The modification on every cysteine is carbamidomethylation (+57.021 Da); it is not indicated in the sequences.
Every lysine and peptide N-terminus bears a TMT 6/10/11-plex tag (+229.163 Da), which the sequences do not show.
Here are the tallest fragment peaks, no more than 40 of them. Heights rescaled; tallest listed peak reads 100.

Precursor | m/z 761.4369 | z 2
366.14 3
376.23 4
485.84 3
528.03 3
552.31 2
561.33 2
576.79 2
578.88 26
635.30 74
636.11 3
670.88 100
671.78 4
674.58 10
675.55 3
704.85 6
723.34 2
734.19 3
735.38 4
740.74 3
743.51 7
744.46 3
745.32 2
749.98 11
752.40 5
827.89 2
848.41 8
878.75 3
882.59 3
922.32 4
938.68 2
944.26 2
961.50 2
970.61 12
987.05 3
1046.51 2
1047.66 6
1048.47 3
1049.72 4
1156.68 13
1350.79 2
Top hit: AIFLPQAWLAY, 90%
Modified residues: only the fixed ones
Monoisotopic mass: 1520.8594 Da
Error: -0.1 ppm
Matched intensity: 19%
Protein: Focadhesin (FOCAD, Q5VW36)
Location: 886-896
Stretches of unproven order: A1-F3, P5-A7, L9-Y11
Matched peaks:
y3 366.14
y4 552.31
b3 561.33
b4 674.58
b4 isotope 675.55
a5 743.51
precursor-H2O++ 752.40
y7 848.41
b6-NH3 882.59
y8 961.50
b7 970.61
b8 1156.68

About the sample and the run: Sample origin: Homo sapiens. Recorded for this sample: fraction: 17. Peptides were generated by digestion with trypsin. Acquisition: CID on Orbitrap Fusion Lumos. Fragment m/z values are accurate only to about 0.5.